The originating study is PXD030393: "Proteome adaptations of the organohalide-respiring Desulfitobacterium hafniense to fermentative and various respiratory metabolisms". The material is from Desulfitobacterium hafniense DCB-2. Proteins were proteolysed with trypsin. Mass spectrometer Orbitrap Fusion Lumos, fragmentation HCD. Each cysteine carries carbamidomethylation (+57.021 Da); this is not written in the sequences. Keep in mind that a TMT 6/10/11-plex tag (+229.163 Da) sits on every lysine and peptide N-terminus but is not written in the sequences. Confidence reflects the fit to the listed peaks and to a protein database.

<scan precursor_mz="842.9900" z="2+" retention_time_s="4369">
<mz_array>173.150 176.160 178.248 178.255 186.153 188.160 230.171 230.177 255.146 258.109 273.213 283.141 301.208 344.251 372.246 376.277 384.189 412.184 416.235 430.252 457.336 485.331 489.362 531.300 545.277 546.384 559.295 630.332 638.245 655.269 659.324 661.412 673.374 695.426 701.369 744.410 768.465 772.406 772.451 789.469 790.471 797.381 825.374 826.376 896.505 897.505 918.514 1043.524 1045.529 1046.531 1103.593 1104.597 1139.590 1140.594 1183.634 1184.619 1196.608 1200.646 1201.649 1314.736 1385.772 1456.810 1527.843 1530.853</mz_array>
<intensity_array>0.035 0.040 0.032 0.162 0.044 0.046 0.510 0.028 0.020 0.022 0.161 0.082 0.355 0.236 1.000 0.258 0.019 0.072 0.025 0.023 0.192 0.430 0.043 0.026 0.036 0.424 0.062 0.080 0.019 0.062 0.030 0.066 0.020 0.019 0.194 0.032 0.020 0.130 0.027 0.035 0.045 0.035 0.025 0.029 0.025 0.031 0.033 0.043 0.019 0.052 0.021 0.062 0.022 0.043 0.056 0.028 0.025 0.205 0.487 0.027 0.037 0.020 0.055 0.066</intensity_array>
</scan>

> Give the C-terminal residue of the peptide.
That is lysine (K).

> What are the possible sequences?
AAIPGQEQDGIK
Certainty: 0.99
Lower-ranked matches: none close

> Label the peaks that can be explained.
230.171,intact tag
258.109,internal QE
273.213,a(1)
283.141,internal PGQ
301.208,b(1)
344.251,a(2)
372.246,b(2)
376.277,y(1)
412.184,internal PGQE
457.336,a(3)
485.331,b(3)
489.362,y(2)
546.384,y(3)
655.269,internal PGQEQD
661.412,y(4)
789.469,y(5)
896.505,b(7)
918.514,y(6)
1103.593,y(8)
1139.590,b(9)
1196.608,b(10)
1200.646,y(9)

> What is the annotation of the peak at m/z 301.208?
m/z 301.208 is due to b(1), that is, the first residue (A), charge 1+.

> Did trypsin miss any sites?
None were missed.